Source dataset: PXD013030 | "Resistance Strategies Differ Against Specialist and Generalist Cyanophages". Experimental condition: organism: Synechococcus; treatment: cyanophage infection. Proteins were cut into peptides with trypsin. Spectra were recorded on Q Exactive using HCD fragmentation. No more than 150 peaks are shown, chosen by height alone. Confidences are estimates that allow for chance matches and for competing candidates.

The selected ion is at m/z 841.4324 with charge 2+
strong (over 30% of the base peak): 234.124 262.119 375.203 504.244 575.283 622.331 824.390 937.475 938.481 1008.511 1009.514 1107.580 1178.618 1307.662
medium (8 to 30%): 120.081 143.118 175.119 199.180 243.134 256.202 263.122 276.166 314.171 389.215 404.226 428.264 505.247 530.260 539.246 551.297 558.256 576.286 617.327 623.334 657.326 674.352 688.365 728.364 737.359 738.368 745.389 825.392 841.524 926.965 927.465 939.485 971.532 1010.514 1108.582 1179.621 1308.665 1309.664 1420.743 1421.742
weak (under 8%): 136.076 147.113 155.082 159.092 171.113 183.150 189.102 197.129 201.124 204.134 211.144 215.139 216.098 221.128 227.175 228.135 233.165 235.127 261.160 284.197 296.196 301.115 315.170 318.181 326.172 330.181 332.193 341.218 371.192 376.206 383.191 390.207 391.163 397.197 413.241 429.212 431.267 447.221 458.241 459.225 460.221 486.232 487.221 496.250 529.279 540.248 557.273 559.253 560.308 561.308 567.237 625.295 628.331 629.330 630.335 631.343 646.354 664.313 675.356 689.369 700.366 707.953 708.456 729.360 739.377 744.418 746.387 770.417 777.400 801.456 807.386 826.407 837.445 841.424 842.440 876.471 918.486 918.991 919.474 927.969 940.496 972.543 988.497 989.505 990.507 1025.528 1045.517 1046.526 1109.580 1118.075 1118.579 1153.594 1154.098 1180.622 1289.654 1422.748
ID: [Carbamidomethyl]-GFIEAVALSDAFQTR - possible, 55%
Precursor neutral mass: 1680.850 Da
Explained peaks: F immonium 120.081; AV-28 internal 143.118; AV internal 171.113; y1 175.119; LS internal 201.124; IE-28 internal 215.139; FI-28 internal 233.165; a2 234.124; a2 M+1 235.127; IE internal 243.134; FI internal 261.160; b2 262.119; b2 M+1 263.122; y2 276.166; VAL internal 284.197; IEA internal 314.171; EAVA internal 371.192; b3 375.203; b3 M+1 376.206; y3 404.226; IEAV internal 413.241; b4-18 486.232; y9-17^2+ 496.250; b4 504.244; b4 M+1 505.247; y4 551.297; b5-18 557.273; b5 575.283; b5 M+1 576.286; y5 622.331; y5 M+1 623.334; a6 646.354; b6 674.352; b6 M+1 675.356; y6 737.359; y6 M+1 738.368; y6 M+2 739.377; b7 745.389; b7 M+1 746.387; y7 824.390; y7 M+1 825.392; y8 937.475; y8 M+1 938.481; y8 M+2 939.485; y8 M+3 940.496; y9-18 990.507; y9 1008.511; y9 M+1 1009.514; y9 M+2 1010.514; y10 1107.580; y10 M+1 1108.582; y10 M+2 1109.580; y11 1178.618; y11 M+1 1179.621; y11 M+2 1180.622; y12-18 1289.654; y12 1307.662; y12 M+1 1308.665; y12 M+2 1309.664; y13 1420.743; y13 M+1 1421.742; y13 M+2 1422.748